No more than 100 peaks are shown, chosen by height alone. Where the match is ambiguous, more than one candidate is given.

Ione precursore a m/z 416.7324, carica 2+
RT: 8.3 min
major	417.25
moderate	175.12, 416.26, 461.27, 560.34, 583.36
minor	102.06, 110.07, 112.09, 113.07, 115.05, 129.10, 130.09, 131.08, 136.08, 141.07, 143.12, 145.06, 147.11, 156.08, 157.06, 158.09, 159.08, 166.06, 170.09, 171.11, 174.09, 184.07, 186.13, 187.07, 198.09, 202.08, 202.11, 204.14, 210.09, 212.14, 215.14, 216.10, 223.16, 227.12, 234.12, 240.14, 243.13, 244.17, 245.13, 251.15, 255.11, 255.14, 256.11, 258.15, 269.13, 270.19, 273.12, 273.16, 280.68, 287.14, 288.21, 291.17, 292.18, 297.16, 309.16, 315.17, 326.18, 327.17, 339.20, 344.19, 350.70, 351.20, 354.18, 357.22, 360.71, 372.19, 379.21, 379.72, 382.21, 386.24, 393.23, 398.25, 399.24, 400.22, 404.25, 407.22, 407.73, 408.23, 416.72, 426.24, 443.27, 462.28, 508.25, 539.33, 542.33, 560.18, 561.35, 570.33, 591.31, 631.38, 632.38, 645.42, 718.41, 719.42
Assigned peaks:
| m/z | ion |
|---|---|
| 115.05 | b2 |
| 129.10 | y1-18 |
| 130.09 | y1-17 |
| 131.08 | internal-SA-28 |
| 141.07 | internal-SA-18 |
| 143.12 | internal-AV-28 |
| 145.06 | internal-GS |
| 147.11 | y1 |
| 159.08 | internal-SA |
| 171.11 | internal-AV |
| 174.09 | a3 |
| 184.07 | b3-18 |
| 186.13 | y2-18 |
| 198.09 | internal-GSA-18 |
| 202.08 | b3 |
| 204.14 | y2 |
| 216.10 | internal-GSA |
| 240.14 | internal-SAV-18 |
| 245.13 | a4 |
| 255.11 | b4-18 |
| 256.11 | b4-18+i |
| 258.15 | internal-SAV |
| 270.19 | internal-VGL |
| 273.12 | b4 |
| 273.16 | y3-18 |
| 280.68 | y6(2+) |
| 291.17 | y3 |
| 315.17 | internal-GSAV |
| 344.19 | a5 |
| 350.70 | y8-18(2+) |
| 351.20 | y8-18(2+)+i |
| 354.18 | b5-18 |
| 357.22 | internal-VGLS |
| 372.19 | b5 |
| 379.21 | y9-18(2+) |
| 379.72 | y9-18(2+)+i |
| 386.24 | y4-18 |
| 404.25 | y4 |
| 407.73 | prec-18(2+) |
| 408.23 | prec-18(2+)+i |
| 443.27 | y5-18 |
| 461.27 | y5 |
| 462.28 | y5+i |
| 542.33 | y6-18 |
| 560.34 | y6 |
| 561.35 | y6+i |
| 631.38 | y7 |
| 632.38 | y7+i |
| 718.41 | y8 |
| 719.42 | y8+i |
Best candidate: GGSAVGLSGK
Estimated probability: 99%
Mods: none | Formula: C34H61N11O13 | Calculated monoisotopic mass: 831.4450 Da | Intensity explained: 45% | Protein: Acetylglutamate kinase (argB, A0A4P6HKF0) | Neutral mass: 831.450 Da | Order not shown by the fragments: none

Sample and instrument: Mid-exponential cells pelleted, sonicated, reduced (DTT), urea-denatured, acrylamide-alkylated, protein aggregation capture on magnetic beads, on-bead trypsin digestion, C8 cleanup; label-free nLC-MS/MS on Orbitrap Exploris 480. Experimental condition: material: cells; genotype: wild type; treatment: electron donor: ethanol; dose: 20 mM; medium: sulfate basal medium with cobalt and vitamin B12; time: mid-exponential phase. Protease: trypsin. Run on Orbitrap Exploris 480, fragmented with HCD.